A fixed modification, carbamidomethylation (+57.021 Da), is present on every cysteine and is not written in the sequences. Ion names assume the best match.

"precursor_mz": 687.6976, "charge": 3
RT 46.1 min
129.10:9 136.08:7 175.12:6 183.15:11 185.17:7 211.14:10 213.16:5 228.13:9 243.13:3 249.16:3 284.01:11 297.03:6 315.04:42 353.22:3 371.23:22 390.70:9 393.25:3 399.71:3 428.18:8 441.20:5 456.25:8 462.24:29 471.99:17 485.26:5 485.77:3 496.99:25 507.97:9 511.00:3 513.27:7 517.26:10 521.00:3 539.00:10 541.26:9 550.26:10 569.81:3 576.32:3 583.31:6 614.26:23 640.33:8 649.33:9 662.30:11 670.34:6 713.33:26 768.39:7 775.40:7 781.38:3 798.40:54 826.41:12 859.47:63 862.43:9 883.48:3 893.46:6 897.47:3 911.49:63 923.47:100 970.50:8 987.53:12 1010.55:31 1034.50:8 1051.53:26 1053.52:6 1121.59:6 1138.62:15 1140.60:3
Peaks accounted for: 175.12 is y(1)+, 614.26 is y(4)+, 713.33 is y(5)+, 826.41 is y(6)+, 923.47 is y(7)+, 462.24 is y(7)++, 1051.53 is y(8)+, 371.23 is b(3)+, 583.31 is b(5)+, 670.34 is b(6)+, 798.40 is b(7)+, 399.71 is b(7)++, 911.49 is b(8)+, 456.25 is b(8)++, 1010.55 is b(9)+, 1138.62 is b(10)+, 569.81 is b(10)++, 550.26 is y(4)-CH4SO+, 649.33 is y(5)-CH4SO+, 859.47 is y(7)-CH4SO+, 987.53 is y(8)-CH4SO+, 1034.50 is y(8)-NH3+, 517.26 is y(8)-H2O++, 353.22 is b(3)-H2O+, 781.38 is b(7)-NH3+, 390.70 is b(7)-H2O++, 893.46 is b(8)-H2O+, 1121.59 is b(10)-NH3+, 183.15 is int. LP-CO, 185.17 is int. LV-CO, 211.14 is int. LP, 213.16 is int. LV, 228.13 is int. VQ, 243.13 is int. EL, 428.18 is int. PDSQ, 541.26 is int. PDSQL, 640.33 is int. PDSQLV, 136.08 is Y immonium
Sequence: KELPDSQLVQPLVYM(+15.99)ER (confident, 99%)
Modified residues: oxidation on M15 | Cleavages seen: 11 of 16 | Protein: Carbohydrate sulfotransferase 10 (CHST10, O43529) | Location: 68-84 | Taxon: Homo sapiens | Stretches of unproven order: K1-L3, P4-D5, Y14-E16

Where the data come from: The sample is from Homo sapiens. Fragmented by HCD.